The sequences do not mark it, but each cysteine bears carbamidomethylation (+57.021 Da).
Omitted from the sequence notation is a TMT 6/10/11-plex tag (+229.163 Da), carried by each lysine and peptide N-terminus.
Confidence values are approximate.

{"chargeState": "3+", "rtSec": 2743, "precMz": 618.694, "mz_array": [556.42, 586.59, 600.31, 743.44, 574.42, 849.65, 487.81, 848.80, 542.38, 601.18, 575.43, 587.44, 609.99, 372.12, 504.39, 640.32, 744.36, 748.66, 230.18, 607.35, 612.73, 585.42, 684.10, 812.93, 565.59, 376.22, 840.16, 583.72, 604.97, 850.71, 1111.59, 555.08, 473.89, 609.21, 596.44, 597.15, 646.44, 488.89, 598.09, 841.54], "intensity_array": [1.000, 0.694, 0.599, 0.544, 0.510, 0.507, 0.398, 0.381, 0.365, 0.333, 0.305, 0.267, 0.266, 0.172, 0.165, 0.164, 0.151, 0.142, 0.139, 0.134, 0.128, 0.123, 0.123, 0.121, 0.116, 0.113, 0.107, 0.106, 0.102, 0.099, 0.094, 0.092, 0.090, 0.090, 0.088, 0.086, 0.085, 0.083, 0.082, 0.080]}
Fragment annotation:
m/z 376.22: y1
m/z 504.39: y2
m/z 646.44: y4
m/z 743.44: y5
m/z 372.12: y5^2
m/z 684.10: y8^2
m/z 748.66: y9^2
m/z 487.81: b4^2
m/z 1111.59: b5
m/z 556.42: b5^2
m/z 604.97: b6^2
m/z 640.32: b7^2
m/z 612.73: p-H2O^3
m/z 744.36: y5 M+1
Leading candidate: EEKEHPAAQK
How sure: near certain
Alternatives: none found
Mods: only the fixed ones | Backbone bonds with an ion: 8 of 9 | Protein match: Junctional cadherin 5-associated protein (JCAD, Q9P266) | Protein positions: 1328-1337 | Measured neutral mass: 1853.060 Da

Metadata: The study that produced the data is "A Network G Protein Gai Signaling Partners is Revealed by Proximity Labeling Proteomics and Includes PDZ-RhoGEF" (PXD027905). The biological material was derived from Homo sapiens. Cleaved with trypsin. Instrument: Orbitrap Fusion (fragmentation by CID). Low-resolution MS/MS; allow 0.5 m/z on fragment masses.